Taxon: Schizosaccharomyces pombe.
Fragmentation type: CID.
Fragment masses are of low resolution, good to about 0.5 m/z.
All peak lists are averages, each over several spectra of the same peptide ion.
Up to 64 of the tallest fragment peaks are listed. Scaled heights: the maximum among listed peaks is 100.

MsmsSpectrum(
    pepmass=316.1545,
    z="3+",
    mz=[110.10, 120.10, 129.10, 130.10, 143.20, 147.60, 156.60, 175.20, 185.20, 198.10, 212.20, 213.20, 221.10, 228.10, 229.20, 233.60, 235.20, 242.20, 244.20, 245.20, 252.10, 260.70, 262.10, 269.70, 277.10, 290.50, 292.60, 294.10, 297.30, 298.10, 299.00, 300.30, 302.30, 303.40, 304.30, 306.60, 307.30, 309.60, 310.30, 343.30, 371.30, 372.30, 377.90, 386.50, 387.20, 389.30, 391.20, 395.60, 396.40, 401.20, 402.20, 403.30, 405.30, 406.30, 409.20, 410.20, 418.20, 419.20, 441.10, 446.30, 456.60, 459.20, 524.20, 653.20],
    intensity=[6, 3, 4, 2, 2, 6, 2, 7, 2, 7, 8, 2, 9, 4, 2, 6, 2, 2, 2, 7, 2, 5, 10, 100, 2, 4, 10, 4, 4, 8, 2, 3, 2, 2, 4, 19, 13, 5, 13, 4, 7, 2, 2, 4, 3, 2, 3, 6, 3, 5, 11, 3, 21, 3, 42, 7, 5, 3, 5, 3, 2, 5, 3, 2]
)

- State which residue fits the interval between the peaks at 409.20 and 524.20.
  The residue mass of aspartate (D) is 115.03, which matches the gap of 115.00.

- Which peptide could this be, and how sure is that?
  1. HREDFSR | firm, 99%

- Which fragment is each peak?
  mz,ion
269.70,b4^2
409.20,y3
405.30,y6^2
310.30,p-H2O^3
262.10,y2
212.20,b3^2
410.20,y3 13C
175.20,y1
294.10,b2
120.10,F immonium
524.20,y4